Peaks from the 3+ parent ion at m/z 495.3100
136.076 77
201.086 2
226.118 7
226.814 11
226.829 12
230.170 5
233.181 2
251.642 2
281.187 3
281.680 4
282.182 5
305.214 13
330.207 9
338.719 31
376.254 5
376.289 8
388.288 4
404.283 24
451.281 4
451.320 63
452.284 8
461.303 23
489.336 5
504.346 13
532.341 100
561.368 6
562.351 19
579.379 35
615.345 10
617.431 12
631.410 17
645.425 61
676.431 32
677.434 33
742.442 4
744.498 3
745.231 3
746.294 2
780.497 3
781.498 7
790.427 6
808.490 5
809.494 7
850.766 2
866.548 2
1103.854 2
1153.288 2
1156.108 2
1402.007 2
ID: [TMTpro]-VGALYPQK[TMTpro]
Conf.: 99%
Chemical formula: C57[13C]14H116N12[15N]4O17
Share of listed intensity explained: 76%
Cleavages seen: 7 of 7
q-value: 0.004
Taxon: Bdellovibrio bacteriovorus
Residues whose order the peaks leave open: none
Ions assigned: 136.08 is immonium Y; 226.12 is int PQ; 281.68 is y2-NH3 2+; 305.21 is intact tag; 330.21 is y3-NH3 2+; 338.72 is y3 2+; 376.29 is a1; 404.28 is b1; 451.32 is y1; 461.30 is b2; 504.35 is a3; 532.34 is b3; 561.37 is y2-H2O; 562.35 is y2-NH3; 579.38 is y2; 617.43 is a4; 645.43 is b4; 676.43 is y3; 780.50 is a5; 808.49 is b5

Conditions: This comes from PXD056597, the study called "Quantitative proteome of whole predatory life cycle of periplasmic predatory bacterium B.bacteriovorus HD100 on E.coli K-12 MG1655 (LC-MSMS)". Species: Bdellovibrio bacteriovorus HD100. Experimental condition: strain: HD100 and K-12 MG1655; material: cell pellet; genotype: wild type; medium: Ca/HEPES buffer. Peptides were produced with trypsin as the protease. The spectra were recorded on Orbitrap Fusion Lumos.